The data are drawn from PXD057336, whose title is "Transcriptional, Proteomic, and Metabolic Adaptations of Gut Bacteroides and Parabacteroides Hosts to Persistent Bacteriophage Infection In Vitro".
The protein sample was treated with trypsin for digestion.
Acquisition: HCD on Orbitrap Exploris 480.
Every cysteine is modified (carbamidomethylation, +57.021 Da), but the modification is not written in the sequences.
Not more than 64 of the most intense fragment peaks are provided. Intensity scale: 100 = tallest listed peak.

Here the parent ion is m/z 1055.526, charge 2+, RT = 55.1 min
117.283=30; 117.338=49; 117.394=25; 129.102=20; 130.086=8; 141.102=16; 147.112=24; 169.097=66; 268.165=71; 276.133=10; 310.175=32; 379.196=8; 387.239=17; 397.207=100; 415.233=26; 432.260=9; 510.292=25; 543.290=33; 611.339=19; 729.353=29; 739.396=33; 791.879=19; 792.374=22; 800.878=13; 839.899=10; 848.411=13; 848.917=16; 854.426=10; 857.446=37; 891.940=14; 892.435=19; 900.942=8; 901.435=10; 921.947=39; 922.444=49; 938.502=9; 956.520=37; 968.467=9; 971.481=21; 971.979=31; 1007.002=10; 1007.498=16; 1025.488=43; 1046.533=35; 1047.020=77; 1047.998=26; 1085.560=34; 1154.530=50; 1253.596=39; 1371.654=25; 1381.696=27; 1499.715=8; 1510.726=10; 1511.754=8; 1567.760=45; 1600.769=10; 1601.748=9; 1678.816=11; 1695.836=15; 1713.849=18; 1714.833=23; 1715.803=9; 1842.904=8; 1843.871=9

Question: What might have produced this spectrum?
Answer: PAVFQGEKVEGNDQTISYK
Chance of being right: 0.99

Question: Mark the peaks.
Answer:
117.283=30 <unknown>; 117.338=49 <unknown>; 117.394=25 <unknown>; 129.102=20 <y1-H2O>; 130.086=8 <y1-NH3>; 141.102=16 <a2>; 147.112=24 <y1>; 169.097=66 <b2>; 268.165=71 <b3>; 276.133=10 <internal FQ>; 310.175=32 <y2>; 379.196=8 <y3-H2O>; 387.239=17 <a4>; 397.207=100 <y3>; 415.233=26 <b4>; 432.260=9 <unknown>; 510.292=25 <y4>; 543.290=33 <b5>; 611.339=19 <y5>; 729.353=29 <b7>; 739.396=33 <y6>; 791.879=19 <b15-H2O^2+>; 792.374=22 <b15-NH3^2+>; 800.878=13 <b15^2+>; 839.899=10 <y15-NH3^2+>; 848.411=13 <y15^2+>; 848.917=16 <b16-NH3^2+>; 854.426=10 <y7>; 857.446=37 <b8>; 891.940=14 <b17-H2O^2+>; 892.435=19 <b17-NH3^2+>; 900.942=8 <b17^2+>; 901.435=10 <unknown>; 921.947=39 <y16^2+>; 922.444=49 <y16^2+ isotope>; 938.502=9 <b9-H2O>; 956.520=37 <b9>; 968.467=9 <y8>; 971.481=21 <y17^2+>; 971.979=31 <y17^2+ isotope>; 1007.002=10 <y18^2+>; 1007.498=16 <y18^2+ isotope>; 1025.488=43 <y9>; 1046.533=35 <parent-H2O^2+>; 1047.020=77 <parent-NH3^2+>; 1047.998=26 <unknown>; 1085.560=34 <b10>; 1154.530=50 <y10>; 1253.596=39 <y11>; 1371.654=25 <b13>; 1381.696=27 <y12>; 1499.715=8 <b14>; 1510.726=10 <y13>; 1511.754=8 <unknown>; 1567.760=45 <y14>; 1600.769=10 <b15>; 1601.748=9 <unknown>; 1678.816=11 <unknown>; 1695.836=15 <y15>; 1713.849=18 <b16>; 1714.833=23 <unknown>; 1715.803=9 <unknown>; 1842.904=8 <y16>; 1843.871=9 <unknown>

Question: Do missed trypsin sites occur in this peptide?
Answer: The chain stayed uncut after K8, which makes 1.